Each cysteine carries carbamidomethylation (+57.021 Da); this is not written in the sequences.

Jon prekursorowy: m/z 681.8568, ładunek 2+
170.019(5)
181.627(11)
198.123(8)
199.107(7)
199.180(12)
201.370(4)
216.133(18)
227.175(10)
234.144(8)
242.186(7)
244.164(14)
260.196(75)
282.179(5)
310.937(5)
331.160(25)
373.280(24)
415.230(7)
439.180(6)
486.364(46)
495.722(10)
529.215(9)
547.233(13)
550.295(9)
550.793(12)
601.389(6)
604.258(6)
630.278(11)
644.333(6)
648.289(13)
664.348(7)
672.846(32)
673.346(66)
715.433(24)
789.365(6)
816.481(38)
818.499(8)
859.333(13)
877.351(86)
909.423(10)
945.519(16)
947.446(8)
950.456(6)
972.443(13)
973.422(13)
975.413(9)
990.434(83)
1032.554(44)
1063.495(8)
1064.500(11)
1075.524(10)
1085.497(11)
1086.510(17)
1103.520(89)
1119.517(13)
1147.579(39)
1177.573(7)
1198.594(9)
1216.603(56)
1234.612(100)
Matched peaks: 198.12 is b2-H2O, 199.11 is b2-NH3, 199.18 is internal-IL-CO, 216.13 is b2, 227.18 is internal-IL, 242.19 is y2-H2O, 260.20 is y2, 331.16 is b3, 373.28 is y3, 439.18 is b9++, 486.36 is y4, 495.72 is b10++, 547.23 is b5, 601.39 is y5, 672.85 is precursor-H2O++, 673.35 is precursor-NH3++, 715.43 is y7, 816.48 is y8, 859.33 is b9-H2O, 877.35 is b9, 945.52 is y9, 990.43 is b10, 1032.55 is y10, 1075.52 is a11, 1103.52 is b11, 1147.58 is y11, 1198.59 is b12-H2O, 1216.60 is b12, 1234.61 is y12
First choice: KSDSETGGDILLK - 99%
Modified residues: none
Calculated mass: 1361.7038 Da
Error: -3.5 ppm
Protein's organism: Saccharomyces cerevisiae
Measured neutral mass: 1361.699 Da

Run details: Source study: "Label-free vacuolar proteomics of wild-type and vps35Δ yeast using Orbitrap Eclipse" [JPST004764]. The sample was sourced from Saccharomyces cerevisiae. Sample conditions: strain: BY4741; material: isolated vacuoles; genotype: vps35 deletion; time: stationary phase. Protein cleavage by trypsin. The fragmentation method was HCD, and the measurements were made on Orbitrap Eclipse.